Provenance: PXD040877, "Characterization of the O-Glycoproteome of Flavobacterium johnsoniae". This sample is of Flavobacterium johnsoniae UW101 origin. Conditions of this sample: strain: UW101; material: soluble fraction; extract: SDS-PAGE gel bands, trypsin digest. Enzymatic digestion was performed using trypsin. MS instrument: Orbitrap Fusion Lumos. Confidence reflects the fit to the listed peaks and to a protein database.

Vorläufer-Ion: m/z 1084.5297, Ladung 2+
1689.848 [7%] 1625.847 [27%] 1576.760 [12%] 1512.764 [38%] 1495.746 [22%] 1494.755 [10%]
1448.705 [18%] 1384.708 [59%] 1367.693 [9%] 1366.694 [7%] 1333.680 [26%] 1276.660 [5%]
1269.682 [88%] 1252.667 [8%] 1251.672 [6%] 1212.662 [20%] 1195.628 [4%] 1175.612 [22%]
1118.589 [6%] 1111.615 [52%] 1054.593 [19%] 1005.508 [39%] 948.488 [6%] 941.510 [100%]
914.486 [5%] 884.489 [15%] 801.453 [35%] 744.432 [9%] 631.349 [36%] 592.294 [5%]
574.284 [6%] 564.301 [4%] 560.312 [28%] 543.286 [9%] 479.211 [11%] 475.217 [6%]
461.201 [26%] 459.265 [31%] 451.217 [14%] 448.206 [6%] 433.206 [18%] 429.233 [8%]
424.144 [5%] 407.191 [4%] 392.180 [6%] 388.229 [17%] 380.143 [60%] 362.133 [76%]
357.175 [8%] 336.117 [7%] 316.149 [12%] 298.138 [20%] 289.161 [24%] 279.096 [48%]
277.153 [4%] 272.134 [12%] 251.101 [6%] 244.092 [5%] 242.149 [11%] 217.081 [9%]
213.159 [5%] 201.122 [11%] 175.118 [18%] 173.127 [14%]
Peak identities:
173.13	internal TV-CO
175.12	y(1)
201.12	internal TV
213.16	internal VL
217.08	internal DT
242.15	internal LQ
244.09	internal QD
251.10	a(2)
272.13	y(2)-NH3
279.10	b(2)
289.16	y(2)
298.14	internal DTV-H2O
316.15	internal DTV
357.18	internal LQD
362.13	b(3)-H2O
380.14	b(3)
388.23	y(3)
429.23	internal DTVL
451.22	a(4)
459.27	y(4)
461.20	b(4)-H2O
479.21	b(4)
543.29	y(5)-NH3
560.31	y(5)
564.30	a(5)
574.28	b(5)-H2O
592.29	b(5)
631.35	y(6)
744.43	y(7)
801.45	y(8)
884.49	y(9)-CH4SO
941.51	y(10)-CH4SO
948.49	y(9)
1005.51	y(10)
1054.59	y(11)-CH4SO
1111.62	y(12)-CH4SO
1118.59	y(11)
1175.61	y(12)
1212.66	y(13)-CH4SO
1269.68	y(14)-CH4SO
1276.66	y(13)
1333.68	y(14)
1384.71	y(15)-CH4SO
1448.71	y(15)
1512.76	y(16)-CH4SO
1576.76	y(16)
1625.85	y(17)-CH4SO
1689.85	y(17)
Putative IDs:
1. YDTVLQDGTGIGM[Oxidation]GLATAVNR (confident, 99%)
Cleavages seen: 19 of 20; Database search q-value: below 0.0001; Protein: BatA-like protein (Fjoh_0719, A5FM11); Protein positions: 164-184; Taxon: Flavobacterium johnsoniae; Order not shown by the fragments: Y1-D2